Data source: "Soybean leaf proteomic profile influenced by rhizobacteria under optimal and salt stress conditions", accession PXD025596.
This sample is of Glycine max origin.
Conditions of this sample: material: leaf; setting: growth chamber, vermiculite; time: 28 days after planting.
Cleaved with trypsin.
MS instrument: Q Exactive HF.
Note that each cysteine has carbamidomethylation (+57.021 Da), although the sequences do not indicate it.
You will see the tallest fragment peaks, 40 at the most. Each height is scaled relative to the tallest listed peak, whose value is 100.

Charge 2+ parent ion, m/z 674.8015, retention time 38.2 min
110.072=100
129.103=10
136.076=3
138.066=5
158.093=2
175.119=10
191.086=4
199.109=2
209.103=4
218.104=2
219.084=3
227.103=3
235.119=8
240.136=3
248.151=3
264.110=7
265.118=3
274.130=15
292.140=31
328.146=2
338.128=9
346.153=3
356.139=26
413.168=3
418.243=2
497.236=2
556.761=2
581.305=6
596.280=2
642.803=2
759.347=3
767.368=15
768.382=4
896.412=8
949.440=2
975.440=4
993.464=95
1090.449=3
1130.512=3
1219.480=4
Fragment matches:
m/z 175.119: y1 +R
m/z 418.243: y4 +ATA
m/z 581.305: y5 +Y
m/z 767.368: y7 +GE
m/z 896.412: y8 +E
m/z 993.464: y9 +P
m/z 497.236: y9^2
m/z 356.139: b3 +M(+15.99)AH
m/z 158.093: y1-NH3
m/z 556.761: y10-H2O^2
m/z 292.140: b3-CH4SO
m/z 338.128: b3-H2O
m/z 191.086: a2
m/z 328.146: a3
m/z 642.803: precursor-CH4SO^2
m/z 199.109: internal PE-CO
m/z 209.103: internal AH
m/z 227.103: internal PE
m/z 235.119: internal HP
m/z 413.168: internal PEGE
m/z 110.072: immonium H
m/z 136.076: immonium Y
Shortlist:
* M(+15.99)AHPEGEYATAR (confidence 0.99)
Formula: C56H85N17O20S
Monoisotopic mass: 1347.5877 Da
Mass error: +0.5 ppm
Bonds covered: 6 of 11
Precursor neutral mass: 1347.588 Da